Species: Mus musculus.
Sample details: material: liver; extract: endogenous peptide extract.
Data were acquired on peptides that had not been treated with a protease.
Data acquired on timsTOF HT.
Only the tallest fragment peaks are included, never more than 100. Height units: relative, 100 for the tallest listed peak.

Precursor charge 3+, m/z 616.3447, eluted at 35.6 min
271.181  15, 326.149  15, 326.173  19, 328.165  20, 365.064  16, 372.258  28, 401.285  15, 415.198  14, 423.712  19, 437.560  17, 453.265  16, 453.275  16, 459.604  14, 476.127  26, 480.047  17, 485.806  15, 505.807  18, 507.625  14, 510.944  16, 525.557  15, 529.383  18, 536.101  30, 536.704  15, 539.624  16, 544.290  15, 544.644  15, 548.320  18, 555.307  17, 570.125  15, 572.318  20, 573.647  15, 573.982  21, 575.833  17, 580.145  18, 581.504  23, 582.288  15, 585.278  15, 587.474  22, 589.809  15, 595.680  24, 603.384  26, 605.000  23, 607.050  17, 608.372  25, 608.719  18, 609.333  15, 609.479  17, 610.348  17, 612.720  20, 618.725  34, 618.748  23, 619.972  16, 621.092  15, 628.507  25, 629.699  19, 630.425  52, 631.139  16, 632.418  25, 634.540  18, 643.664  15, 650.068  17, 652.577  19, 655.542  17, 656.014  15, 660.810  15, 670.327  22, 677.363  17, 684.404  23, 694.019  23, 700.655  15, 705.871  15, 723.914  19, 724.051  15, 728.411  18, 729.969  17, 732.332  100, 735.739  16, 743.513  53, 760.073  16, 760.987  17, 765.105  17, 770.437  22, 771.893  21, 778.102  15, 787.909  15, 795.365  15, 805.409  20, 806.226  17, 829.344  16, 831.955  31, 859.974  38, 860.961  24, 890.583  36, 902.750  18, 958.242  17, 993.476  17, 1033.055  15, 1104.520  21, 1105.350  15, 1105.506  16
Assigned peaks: b(7) (732.332), y(6) (743.513), y(5) (630.425), y(15) 2+ (859.974), y(7) (890.583), y(6) 2+ (372.258), b(10) (1104.520), y(15) 3+ isotope (573.982), b(14)-NH3 2+ (771.893), y(4) (529.383), precursor-H2O 3+ (610.348), y(3) (401.285), y(2)-NH3 (271.181), internal GPNG (326.149), y(15) 3+ (573.647), b(8) 2+ (415.198)
Best candidate: KGPNGYDPQFITKLLR
Confidence: 0.99
PTMs: none; Monoisotopic mass: 1846.0101 Da; Error: +1.2 ppm; Share of listed intensity explained: 24%; Bond coverage: 8 of 15; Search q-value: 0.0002; Source protein: Putative helicase MOV-10 (Mov10, P23249); Taxon: Mus musculus; Neutral mass: 1846.012 Da